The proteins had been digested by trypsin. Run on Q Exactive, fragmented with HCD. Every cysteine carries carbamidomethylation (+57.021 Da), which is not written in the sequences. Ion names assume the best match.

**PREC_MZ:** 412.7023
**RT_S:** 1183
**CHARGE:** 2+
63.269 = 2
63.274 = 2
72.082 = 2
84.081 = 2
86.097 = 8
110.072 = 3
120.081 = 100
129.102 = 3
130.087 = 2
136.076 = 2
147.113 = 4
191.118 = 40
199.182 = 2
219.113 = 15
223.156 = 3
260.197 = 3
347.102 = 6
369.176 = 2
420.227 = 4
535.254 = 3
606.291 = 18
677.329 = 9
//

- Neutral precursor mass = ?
  The value is 823.390 Da, the product of (m/z − 1.00728) and 2.

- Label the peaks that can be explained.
  84.08: immonium K-NH3 | 86.10: immonium L/I | 120.08: immonium F | 129.10: y1-H2O | 130.09: y1-NH3 | 147.11: y1 | 191.12: a2 | 219.11: b2 | 260.20: y2 | 347.10: internal ADC | 420.23: y3 | 535.25: y4 | 606.29: y5 | 677.33: y6

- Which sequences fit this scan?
  1. FAADCIK: secure

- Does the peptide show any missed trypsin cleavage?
  No, none.

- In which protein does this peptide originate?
  Transaldolase (PSYICH_LOCUS2941, A0A9P0CM88), residues 315 to 321.

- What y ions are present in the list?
  y1, y2, y3, y4, y5 and y6.

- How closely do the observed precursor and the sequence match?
  Calculated m/z 412.7022 implies an error of +0.3 ppm.